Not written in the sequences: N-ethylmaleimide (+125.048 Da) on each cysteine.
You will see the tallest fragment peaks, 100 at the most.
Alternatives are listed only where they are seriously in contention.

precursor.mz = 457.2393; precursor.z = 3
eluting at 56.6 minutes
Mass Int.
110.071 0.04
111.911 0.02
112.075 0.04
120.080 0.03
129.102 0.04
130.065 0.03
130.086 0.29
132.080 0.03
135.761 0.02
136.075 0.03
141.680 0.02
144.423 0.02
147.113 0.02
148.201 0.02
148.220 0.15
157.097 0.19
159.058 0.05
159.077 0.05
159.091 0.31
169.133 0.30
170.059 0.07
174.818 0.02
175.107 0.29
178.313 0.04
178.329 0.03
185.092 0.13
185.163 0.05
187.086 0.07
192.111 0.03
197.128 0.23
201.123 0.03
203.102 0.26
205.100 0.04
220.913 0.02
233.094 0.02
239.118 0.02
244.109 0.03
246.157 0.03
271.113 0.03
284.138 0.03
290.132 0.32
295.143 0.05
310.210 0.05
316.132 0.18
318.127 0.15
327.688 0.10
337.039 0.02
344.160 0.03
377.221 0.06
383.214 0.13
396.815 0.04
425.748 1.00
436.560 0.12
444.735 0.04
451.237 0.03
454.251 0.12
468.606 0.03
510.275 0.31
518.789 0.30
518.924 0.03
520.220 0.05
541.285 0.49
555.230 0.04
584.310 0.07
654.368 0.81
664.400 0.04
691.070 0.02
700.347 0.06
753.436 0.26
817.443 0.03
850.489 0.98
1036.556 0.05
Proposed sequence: TTMWPVLSAHAR
P(correct): 99%
Modifications: none
Formula: C61H96N18O16S
Intensity explained: 79%
Backbone bonds with an ion: 9 of 11
Annotation: 425.748 = y8 2+, 850.489 = y8, 654.368 = y6, 541.285 = y5, 290.132 = internal MW-CO, 510.275 = y9-NH3 2+, 159.091 = imm. W, 169.133 = internal PV-CO, 518.789 = y9 2+, 175.107 = a2, 753.436 = y7, 203.102 = b2, 197.128 = internal PV, 316.132 = b3-H2O, 318.127 = internal MW, 185.092 = b2-H2O, 383.214 = y3, 454.251 = y4, 327.688 = y6 2+, 584.310 = y10 2+, 377.221 = y7 2+, 310.210 = internal PVL, 520.220 = b4, 159.077 = internal SA, 1036.556 = y9, 110.071 = imm. H, 205.100 = internal TM-CO, 201.123 = internal LS, 246.157 = y2, 451.237 = precursor-H2O 3+, 192.111 = y3 2+, 284.138 = internal WP, 233.094 = internal TM

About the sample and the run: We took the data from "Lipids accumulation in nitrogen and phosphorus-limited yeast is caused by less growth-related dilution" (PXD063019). Species in the dataset: Yarrowia lipolytica and Rhodotorula toruloides. The sample: strain: IFO0880; material: cells; method: label-free data-dependent acquisition, Orbitrap Fusion Lumos. Digest: trypsin. Fragmentation = HCD.